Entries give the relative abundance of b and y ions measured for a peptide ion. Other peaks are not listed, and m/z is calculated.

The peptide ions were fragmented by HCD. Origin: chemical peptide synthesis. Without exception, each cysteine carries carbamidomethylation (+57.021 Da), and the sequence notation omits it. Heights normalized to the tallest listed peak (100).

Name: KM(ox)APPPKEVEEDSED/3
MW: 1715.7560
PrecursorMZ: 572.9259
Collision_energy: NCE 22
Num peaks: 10
134.045 50 y1
263.087 7 y2
350.119 2 y3
444.228 5 b4
497.773 5 b9^2
562.294 12 b10^2
626.816 14 b11^2
684.329 36 b12^2
727.845 48 b13^2
792.367 100 b14^2

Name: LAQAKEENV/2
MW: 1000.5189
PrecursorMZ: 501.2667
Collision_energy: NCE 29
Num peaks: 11
118.086 22 y1
185.128 70 b2
232.129 14 y2
313.187 25 b3
409.206 11 y7^2
618.309 38 y5
689.346 100 y6
770.404 33 b7
817.405 90 y7
884.447 30 b8
888.442 66 y8

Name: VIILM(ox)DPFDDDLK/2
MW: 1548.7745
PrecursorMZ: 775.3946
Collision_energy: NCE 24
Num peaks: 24
147.113 7 y1
213.160 100 b2
260.197 12 y2
326.244 72 b3
375.224 6 y3
439.328 18 b4
490.251 11 y4
556.234 15 y9^2
586.363 13 b5
605.278 7 y5
612.776 43 y10^2
669.318 90 y11^2
701.390 15 b6
725.860 10 y12^2
752.346 3 y6
849.399 70 y7
945.511 2 b8
964.426 62 y8
1060.538 2 b9
1111.461 77 y9
1224.545 70 y10
1290.592 3 b11
1337.629 47 y11
1403.676 2 b12

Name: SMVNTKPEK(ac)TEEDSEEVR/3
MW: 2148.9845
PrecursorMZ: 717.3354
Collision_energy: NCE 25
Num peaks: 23
175.119 3 y1
219.080 54 b2
274.187 4 y2
318.148 17 b3
403.230 4 y3
432.191 4 b4
532.273 3 y4
533.239 5 b5
547.236 5 y9^2
619.305 16 y5
644.316 4 b11^2
708.837 11 b12^2
734.332 25 y6
745.336 13 y12^2
809.384 13 y13^2
859.908 20 y14^2
863.374 30 y7
916.929 90 y15^2
966.463 100 y16^2
992.417 16 y8
1057.535 4 b9
1093.464 11 y9
1489.665 10 y12

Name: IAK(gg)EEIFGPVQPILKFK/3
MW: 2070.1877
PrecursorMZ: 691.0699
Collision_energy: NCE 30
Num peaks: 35
147.113 7 y1
185.128 8 b2
294.181 10 y2
373.252 12 y6^2
422.276 10 y3
427.266 13 b3
437.281 1 y7^2
473.256 1 b7^2
501.766 3 b8^2
535.342 31 y9^2
550.293 7 b9^2
556.309 4 b4
563.853 21 y10^2
599.827 1 b10^2
637.387 12 y11^2
648.444 5 y5
663.856 1 b11^2
685.352 14 b5
693.929 2 y12^2
745.497 100 y6
758.450 5 y13^2
798.436 22 b6
822.972 12 y14^2
873.556 16 y7
944.041 21 y15^2
945.504 13 b7
972.624 8 y8
979.559 18 y16^2
1002.525 22 b8
1069.677 15 y9
1126.698 18 y10
1198.647 7 b10
1273.767 8 y11
1326.705 2 b11
1386.851 2 y12

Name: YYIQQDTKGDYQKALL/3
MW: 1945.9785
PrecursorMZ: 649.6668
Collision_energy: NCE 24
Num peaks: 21
132.102 6 y1
245.186 5 y2
327.134 54 b2
440.218 7 b3
444.318 3 y4
518.295 3 y9^2
549.267 1 b9^2
568.277 6 b4
568.819 11 y10^2
572.377 2 y5
606.780 2 b10^2
626.333 7 y11^2
690.362 20 y12^2
735.440 3 y6
752.341 1 b12^2
754.391 38 y13^2
810.933 100 y14^2
851.907 6 b14^2
892.465 21 y15^2
907.488 4 y8
908.449 7 b15^2

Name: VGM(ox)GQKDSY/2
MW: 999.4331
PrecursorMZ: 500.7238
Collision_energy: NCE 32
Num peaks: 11
157.097 29 b2
182.081 100 y1
269.113 27 y2
304.133 20 b3
410.187 17 b8^2
422.679 14 y7^2
512.235 48 y4
697.315 83 y6
819.367 27 b8
844.351 18 y7
901.372 98 y8

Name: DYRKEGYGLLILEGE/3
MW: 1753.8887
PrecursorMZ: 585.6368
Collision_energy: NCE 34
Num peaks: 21
148.060 68 y1
205.082 100 y2
279.098 2 b2
334.124 8 y3
435.199 4 b3
447.209 3 y4
485.225 1 b8^2
541.767 25 b9^2
563.294 2 b4
598.309 80 b10^2
654.851 54 b11^2
692.336 4 b5
711.393 8 b12^2
749.358 2 b6
775.914 3 b13^2
804.425 2 b14^2
912.421 3 b7
969.442 2 b8
1082.526 5 b9
1195.611 6 b10
1308.695 3 b11

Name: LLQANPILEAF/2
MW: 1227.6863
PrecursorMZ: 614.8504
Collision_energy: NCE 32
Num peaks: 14
166.086 100 y1
227.175 14 b2
237.123 57 y2
355.234 14 b3
366.166 4 y3
426.271 8 b4
479.250 5 y4
540.314 28 b5
592.334 3 y5
637.367 24 b6
689.387 7 y6
750.451 34 b7
863.535 13 b8
992.578 7 b9